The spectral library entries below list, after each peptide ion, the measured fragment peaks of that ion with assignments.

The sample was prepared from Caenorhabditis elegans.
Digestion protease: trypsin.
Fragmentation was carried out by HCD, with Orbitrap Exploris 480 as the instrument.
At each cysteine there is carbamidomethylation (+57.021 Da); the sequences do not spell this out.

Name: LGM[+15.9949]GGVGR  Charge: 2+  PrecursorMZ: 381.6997
(124.039, 10)
(129.102, 3)
(136.075, 2)
(141.065, 6)
(143.117, 11) <a2>
(158.092, 2) <y1-NH3>
(171.112, 24) <b2>
(175.118, 6) <y1>
(188.037, 8)
(205.063, 9) <int GM[+15.9949]>
(215.112, 2) <y2-NH3>
(224.102, 2)
(232.139, 15) <y2>
(242.118, 6)
(254.148, 4) <b3-CH4SO>
(262.084, 2) <int GM[+15.9949]G>
(264.647, 43) <y6-CH4SO^2>
(275.638, 6)
(284.152, 2)
(288.133, 4) <y6-NH3^2>
(293.157, 26) <y7-CH4SO^2>
(296.646, 19) <y6^2>
(318.147, 8) <b3>
(319.141, 2)
(325.157, 5) <y7^2>
(331.206, 6) <y3>
(340.694, 5)
(349.699, 30) <parent-CH4SO^2>
(372.694, 2) <parent-H2O^2>
(388.228, 13) <y4>
(428.225, 3) <y5-NH3>
(445.249, 100) <y5>
(455.236, 6)
(501.260, 2)
(528.286, 22) <y6-CH4SO>
(558.285, 5)
(568.288, 2)
(585.307, 57) <y7-CH4SO>
(592.284, 21) <y6>
(649.305, 73) <y7>
Estimated probability: 99%

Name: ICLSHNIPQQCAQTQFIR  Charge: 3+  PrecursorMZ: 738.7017
(131.120, 17)
(134.028, 18)
(143.206, 21)
(175.118, 25) <y1>
(288.200, 22) <y2>
(305.729, 20)
(354.174, 22) <b6-H2O^2>
(551.322, 21)
(664.373, 32) <y5>
(671.819, 25)
(680.329, 27) <y11-NH3^2>
(680.820, 26)
(688.839, 36) <y11^2>
(689.349, 26)
(725.337, 55) <b6>
(779.568, 20)
(792.434, 33) <y6>
(838.420, 100) <b7>
(863.479, 37) <y7>
(887.471, 19)
(970.975, 20) <y16^2>
(1023.496, 40) <y8>
(1117.114, 21)
(1134.532, 20) <y9-NH3>
(1376.679, 35) <y11>
Estimated probability: 99%